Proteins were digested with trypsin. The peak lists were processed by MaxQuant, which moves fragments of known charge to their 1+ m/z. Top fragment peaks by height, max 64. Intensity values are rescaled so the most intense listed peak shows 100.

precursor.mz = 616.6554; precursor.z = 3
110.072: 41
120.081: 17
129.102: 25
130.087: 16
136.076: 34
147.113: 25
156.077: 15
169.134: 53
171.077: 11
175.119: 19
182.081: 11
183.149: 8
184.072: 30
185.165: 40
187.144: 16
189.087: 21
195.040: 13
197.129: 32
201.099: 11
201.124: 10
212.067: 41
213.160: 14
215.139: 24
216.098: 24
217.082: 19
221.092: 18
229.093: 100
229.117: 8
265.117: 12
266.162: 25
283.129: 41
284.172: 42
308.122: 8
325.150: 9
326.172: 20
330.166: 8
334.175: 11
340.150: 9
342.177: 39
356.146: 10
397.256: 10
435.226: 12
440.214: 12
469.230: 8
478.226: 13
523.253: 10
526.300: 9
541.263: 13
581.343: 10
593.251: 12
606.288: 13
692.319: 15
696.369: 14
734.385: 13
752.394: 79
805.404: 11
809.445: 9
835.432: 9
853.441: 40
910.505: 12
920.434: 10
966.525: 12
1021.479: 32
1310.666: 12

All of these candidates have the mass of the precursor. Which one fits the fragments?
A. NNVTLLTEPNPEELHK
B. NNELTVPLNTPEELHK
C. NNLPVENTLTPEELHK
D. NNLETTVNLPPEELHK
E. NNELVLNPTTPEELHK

Result: C, NNLPVENTLTPEELHK.

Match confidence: very strong
Fragment ions: 110.072 is immonium H, 129.102 is y1-18, 130.087 is y1-17, 147.113 is y1, 201.099 is a2, 212.067 is b2-17, 229.093 is b2, 266.162 is y2-18, 284.172 is y2, 325.150 is b3-17, 326.172 is int PVE, 342.177 is b3, 356.146 is int PEE, 397.256 is y3, 440.214 is int PVEN, 469.230 is int PEEL, 526.300 is y4, 541.263 is int PVENT, 606.288 is int PEELH, 696.369 is y12-18^2+, 734.385 is y6-18, 752.394 is y6, 835.432 is y7-18, 853.441 is y7, 966.525 is y8, 1310.666 is y11